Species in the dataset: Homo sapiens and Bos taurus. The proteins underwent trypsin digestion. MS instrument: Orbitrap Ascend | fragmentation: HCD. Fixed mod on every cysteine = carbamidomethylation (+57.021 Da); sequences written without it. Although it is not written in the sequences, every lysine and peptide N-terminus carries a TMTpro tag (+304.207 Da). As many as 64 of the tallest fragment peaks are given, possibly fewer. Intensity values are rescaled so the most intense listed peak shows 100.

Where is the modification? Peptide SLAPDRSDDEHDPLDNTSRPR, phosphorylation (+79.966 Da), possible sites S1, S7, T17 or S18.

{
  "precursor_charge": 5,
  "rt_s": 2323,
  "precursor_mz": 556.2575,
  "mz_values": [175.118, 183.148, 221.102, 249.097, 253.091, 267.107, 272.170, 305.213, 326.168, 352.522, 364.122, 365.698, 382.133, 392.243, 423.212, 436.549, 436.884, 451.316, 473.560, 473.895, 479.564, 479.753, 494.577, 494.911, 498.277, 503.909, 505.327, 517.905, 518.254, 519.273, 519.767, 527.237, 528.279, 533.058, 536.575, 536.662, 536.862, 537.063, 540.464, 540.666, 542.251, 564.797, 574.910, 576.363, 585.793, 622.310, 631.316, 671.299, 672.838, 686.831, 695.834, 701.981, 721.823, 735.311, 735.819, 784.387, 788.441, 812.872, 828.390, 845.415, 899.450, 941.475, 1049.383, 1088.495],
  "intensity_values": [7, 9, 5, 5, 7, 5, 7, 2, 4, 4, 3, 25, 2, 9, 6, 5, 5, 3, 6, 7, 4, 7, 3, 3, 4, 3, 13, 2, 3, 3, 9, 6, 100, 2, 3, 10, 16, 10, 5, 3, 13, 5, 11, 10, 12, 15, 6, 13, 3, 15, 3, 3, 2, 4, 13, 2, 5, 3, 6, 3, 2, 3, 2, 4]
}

b1 at 392.243, b2 at 505.327 and b3 at 576.363: consistent with S7, not with S1. y6(2+) at 365.698, y9(2+) at 528.279 and b10(2+) at 735.819: consistent with S7, not with T17. Localization to S7 is in line with y6(2+) at 365.698, y9(2+) at 528.279 and b10(2+) at 735.819; localization to S18 is not. The modified residue is S7: SLAPDRS[+79.9663]DDEHDPLDNTSRPR.

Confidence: confident
Labelled peaks:
- 528.279: y9(2+)
- 365.698: y6(2+)
- 536.862: parent-H3PO4(5+) iso1
- 686.831: b10-H3PO4(2+)
- 622.310: b9-H3PO4(2+)
- 735.819: b10(2+)
- 671.299: b9(2+)
- 505.327: b2
- 585.793: y10(2+)
- 574.910: b12(3+)
- 537.063: parent-H3PO4(5+) iso2
- 536.662: parent-H3PO4(5+)
- 576.363: b3
- 519.767: y9-NH3(2+)
- 392.243: b1
- 272.170: y2
- 479.753: y8(2+)
- 175.118: y1
- 253.091: internal-HD
- 828.390: y7-NH3
- 423.212: y7(2+)
- 788.441: b5
- 249.097: internal-EH-H2O
- 564.797: b8-H3PO4(2+)
- 436.884: y11(3+) iso1
- 267.107: internal-EH
- 436.549: y11(3+)
- 352.522: y9(3+)
- 498.277: y4-NH3
- 479.564: y12(3+)
- 326.168: internal-DPL
- 364.122: internal-DEH-H2O
- 812.872: b12-H3PO4(2+)
- 519.273: y9-H2O(2+)
- 845.415: y7
- 941.475: y8-NH3
- 382.133: internal-DEH
- 305.213: cleaved tag
- 517.905: y13(3+)